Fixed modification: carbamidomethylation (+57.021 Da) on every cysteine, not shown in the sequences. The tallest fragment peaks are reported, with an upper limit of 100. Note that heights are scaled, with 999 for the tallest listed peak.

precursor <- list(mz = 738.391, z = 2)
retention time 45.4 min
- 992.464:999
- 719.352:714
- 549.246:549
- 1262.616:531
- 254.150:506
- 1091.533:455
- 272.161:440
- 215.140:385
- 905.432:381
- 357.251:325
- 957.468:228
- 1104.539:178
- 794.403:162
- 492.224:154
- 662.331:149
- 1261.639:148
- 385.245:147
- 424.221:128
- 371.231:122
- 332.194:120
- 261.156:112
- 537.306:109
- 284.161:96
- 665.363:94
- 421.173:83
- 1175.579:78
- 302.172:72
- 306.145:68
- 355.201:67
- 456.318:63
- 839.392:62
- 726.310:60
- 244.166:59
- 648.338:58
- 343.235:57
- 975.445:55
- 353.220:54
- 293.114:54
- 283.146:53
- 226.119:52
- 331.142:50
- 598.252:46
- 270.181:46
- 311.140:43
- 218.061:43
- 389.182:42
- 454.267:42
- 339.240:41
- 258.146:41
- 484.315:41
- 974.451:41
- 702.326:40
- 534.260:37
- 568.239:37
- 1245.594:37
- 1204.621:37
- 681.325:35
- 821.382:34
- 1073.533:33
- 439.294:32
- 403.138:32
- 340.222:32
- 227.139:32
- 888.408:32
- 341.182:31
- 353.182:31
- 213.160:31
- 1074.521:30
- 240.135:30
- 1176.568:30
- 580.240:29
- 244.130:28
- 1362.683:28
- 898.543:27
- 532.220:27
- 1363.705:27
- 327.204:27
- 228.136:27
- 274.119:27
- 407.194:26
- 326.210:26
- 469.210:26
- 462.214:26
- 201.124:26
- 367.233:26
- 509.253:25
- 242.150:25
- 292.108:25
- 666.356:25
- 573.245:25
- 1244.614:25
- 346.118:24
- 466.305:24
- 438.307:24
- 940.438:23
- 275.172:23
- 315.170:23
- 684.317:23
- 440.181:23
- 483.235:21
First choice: LTGLVSWGIGCGQK
P(correct): 99%
Modifications: only the fixed ones | Explained intensity: 64% | Bonds covered: 12 of 13 | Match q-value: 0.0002 | Source protein: Phenoloxidase-activating factor 2-like (LOC113517143, A0A6J1WQ96) | Location: 352-365
Assigned peaks: y9 (992.464) | y7 (719.352) | y5 (549.246) | b3-H2O (254.150) | y10 (1091.533) | b3 (272.161) | b2 (215.140) | y8 (905.432) | a4 (357.251) | y4 (492.224) | y6 (662.331) | y12 (1261.639) | b4 (385.245) | internal TGLV (371.231) | y3 (332.194) | a5 (456.318) | a3 (244.166) | y9-NH3 (975.445) | internal SWG (331.142) | internal GLV (270.181) | internal GC (218.061) | y2-NH3 (258.146) | b5 (484.315) | y9-H2O (974.451) | y7-NH3 (702.326) | y11 (1204.621) | internal GCGQ (403.138) | y8-NH3 (888.408) | internal LV (213.160) | y13 (1362.683) | y5-NH3 (532.220) | internal GIG (228.136) | internal SW (274.119) | b4-H2O (367.233) | y12-NH3 (1244.614) | internal CGQ (346.118) | b5-H2O (466.305) | y2 (275.172) | y3-NH3 (315.170)

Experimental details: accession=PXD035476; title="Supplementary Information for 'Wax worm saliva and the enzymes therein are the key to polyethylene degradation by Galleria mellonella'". Sample origin: Galleria mellonella. Sample details: material: saliva; time: larva; medium: beeswax. The proteins were cleaved with trypsin. The mass spectrometer used for acquisition was Q Exactive HF.